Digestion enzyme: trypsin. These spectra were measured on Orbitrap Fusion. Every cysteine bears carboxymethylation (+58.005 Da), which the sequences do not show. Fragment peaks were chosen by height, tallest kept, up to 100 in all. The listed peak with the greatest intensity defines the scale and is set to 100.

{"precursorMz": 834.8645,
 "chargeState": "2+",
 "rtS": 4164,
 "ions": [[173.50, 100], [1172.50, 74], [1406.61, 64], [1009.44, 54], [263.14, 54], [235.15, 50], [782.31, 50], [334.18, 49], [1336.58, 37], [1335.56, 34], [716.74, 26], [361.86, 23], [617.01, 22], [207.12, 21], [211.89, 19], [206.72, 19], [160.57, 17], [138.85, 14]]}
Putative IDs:
- VYAYYNLEESCTR, probable
Error: +0.4 ppm
Cleavages seen: 5 of 12
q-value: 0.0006
Precursor neutral mass: 1667.714 Da
Order taken from the database: V1-Y2, N6-L7, E8-R13
What each peak is: 235.15 -> a2; 263.14 -> b2; 334.18 -> b3; 782.31 -> y6; 1009.44 -> y8; 1172.50 -> y9; 1335.56 -> y10; 1406.61 -> y11